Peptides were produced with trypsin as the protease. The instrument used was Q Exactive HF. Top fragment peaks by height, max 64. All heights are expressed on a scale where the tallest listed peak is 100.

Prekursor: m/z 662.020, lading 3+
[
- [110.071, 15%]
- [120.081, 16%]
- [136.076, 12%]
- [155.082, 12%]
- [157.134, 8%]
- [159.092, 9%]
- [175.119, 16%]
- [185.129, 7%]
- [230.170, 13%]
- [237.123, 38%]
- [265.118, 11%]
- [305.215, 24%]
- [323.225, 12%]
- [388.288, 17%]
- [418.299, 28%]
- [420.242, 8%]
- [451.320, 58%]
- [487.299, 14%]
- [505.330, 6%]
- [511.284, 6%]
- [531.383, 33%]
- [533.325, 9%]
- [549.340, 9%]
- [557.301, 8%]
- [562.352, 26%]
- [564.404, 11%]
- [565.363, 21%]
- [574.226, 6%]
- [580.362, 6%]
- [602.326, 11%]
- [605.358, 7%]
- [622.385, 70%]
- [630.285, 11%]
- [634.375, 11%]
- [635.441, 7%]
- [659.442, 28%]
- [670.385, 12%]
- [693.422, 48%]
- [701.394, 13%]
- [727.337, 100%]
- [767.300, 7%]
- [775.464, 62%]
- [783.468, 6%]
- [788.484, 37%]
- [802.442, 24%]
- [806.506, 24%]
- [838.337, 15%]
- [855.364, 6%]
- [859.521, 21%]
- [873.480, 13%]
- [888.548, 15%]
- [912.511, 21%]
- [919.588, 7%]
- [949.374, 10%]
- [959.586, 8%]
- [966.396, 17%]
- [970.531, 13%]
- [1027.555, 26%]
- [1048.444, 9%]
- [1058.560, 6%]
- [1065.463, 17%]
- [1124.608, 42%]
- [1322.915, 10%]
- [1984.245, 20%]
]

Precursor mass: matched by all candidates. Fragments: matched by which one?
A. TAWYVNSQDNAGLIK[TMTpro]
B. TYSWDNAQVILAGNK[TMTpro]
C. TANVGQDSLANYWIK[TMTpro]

Answer: B (TYSWDNAQVILAGNK[TMTpro]).

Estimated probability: 99%
Marked peaks:
622.385: y3
451.320: y1
693.422: y4
237.123: a2
806.506: y5
305.215: cleaved tag
565.363: y2
1065.463: b9
966.396: b8
838.337: b7
136.076: imm. Y
265.118: b2
949.374: b8-NH3
159.092: imm. W
1048.444: b9-NH3
767.300: b6
919.588: y6
605.358: y3-NH3